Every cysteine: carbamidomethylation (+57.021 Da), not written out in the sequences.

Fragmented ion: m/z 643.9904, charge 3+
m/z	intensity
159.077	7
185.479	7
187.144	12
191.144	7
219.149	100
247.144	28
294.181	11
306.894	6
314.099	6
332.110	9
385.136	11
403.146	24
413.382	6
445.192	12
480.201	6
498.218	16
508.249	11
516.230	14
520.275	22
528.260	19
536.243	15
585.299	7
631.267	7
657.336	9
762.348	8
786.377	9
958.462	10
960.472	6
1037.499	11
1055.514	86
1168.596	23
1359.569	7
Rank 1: FVADDTILPTAEHPEFK 99%
PTMs: none; Chemical formula: C89H132N20O28; Error: -1.4 ppm; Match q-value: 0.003; Precursor neutral mass: 1928.949 Da; Specificity: one end was not made by the enzyme; Residues whose order the peaks leave open: F1-V2, A3-I7, T10-A11, P14-E15, F16-K17
Explained peaks: 219.149 a2; 247.144 b2; 294.181 y2; 314.099 DDT-H2O internal; 332.110 DDT internal; 403.146 ADDT internal; 445.192 DDTI internal; 520.275 y4; 528.260 y9²⁺; 536.243 PTAEH internal; 631.267 b6-H2O; 657.336 y5; 786.377 y6; 958.462 y8; 1037.499 y9-H2O; 1055.514 y9; 1168.596 y10

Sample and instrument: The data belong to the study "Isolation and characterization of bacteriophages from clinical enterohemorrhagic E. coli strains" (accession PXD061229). Conditions of this sample: organism: Escherichia phage; strain: phi296; material: CsCl-purified phage particles; shiga toxin gene: absent. The peptides come from proteins digested with trypsin. Recorded with HCD fragmentation (instrument: Orbitrap Fusion Lumos).